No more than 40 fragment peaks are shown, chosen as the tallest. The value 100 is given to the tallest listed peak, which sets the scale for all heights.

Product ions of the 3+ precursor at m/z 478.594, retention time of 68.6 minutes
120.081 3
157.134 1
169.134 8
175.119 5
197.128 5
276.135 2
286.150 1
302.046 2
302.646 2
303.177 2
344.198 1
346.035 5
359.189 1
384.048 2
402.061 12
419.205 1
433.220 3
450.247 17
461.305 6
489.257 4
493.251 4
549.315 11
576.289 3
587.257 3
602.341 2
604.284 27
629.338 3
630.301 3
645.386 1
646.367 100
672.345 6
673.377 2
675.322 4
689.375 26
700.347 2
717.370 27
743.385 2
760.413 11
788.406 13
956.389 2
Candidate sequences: {"DFRGQLAPVFQR": "secure"}
Mods: none
Bond coverage: 8 of 11
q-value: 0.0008
Precursor neutral mass: 1432.760 Da
Stretches of unproven order: D1-R3, G4-Q5
Matched peaks: 120.081 Imm-F, 169.134 int PV-CO, 175.119 y1, 197.128 int PV, 276.135 int FQ, 286.150 y2-NH3, 302.646 b5^2+, 303.177 y2, 344.198 int PVF, 359.189 b6^2+, 419.205 b3, 433.220 y3-NH3, 450.247 y3, 489.257 int FRGQ, 549.315 y4, 576.289 a5, 587.257 b5-NH3, 604.284 b5, 629.338 y5-NH3, 646.367 y5, 689.375 a6, 700.347 b6-NH3, 717.370 b6, 760.413 a7, 788.406 b7

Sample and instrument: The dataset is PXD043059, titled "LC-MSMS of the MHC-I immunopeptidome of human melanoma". Sample: Homo sapiens. Conditions of this sample: extract: MHC class I immunoprecipitated peptides. The spectra come from peptides that were not subjected to protease digestion. The instrument was orbitrap.